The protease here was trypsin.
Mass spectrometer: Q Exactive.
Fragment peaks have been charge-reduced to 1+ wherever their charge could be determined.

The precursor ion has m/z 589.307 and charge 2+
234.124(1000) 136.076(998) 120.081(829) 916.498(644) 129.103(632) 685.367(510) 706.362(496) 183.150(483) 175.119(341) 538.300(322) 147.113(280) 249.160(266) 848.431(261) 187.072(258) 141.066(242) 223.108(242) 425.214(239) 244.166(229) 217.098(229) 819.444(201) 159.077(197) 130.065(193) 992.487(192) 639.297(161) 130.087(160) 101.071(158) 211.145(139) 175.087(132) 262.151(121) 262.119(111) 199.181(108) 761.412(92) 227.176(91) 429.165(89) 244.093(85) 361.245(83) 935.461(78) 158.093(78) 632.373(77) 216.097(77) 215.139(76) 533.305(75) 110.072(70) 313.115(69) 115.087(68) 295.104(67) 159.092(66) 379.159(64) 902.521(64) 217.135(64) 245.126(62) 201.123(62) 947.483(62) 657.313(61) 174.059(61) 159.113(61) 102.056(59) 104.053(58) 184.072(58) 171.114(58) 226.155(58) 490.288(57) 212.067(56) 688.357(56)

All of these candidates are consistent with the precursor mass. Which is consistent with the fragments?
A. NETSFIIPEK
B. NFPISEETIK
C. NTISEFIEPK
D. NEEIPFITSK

B

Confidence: firm, 99%
Assignments:
- 147.113: y1+
- 361.245: y3+
- 490.288: y4+
- 706.362: y6+
- 819.444: y7+
- 916.498: y8+
- 262.119: b2+
- 129.103: y1-H2O+
- 130.087: y1-NH3+
- 688.357: y6-H2O+
- 234.124: a2+
- 657.313: int PISEET
- 102.056: Imm-E
- 120.081: Imm-F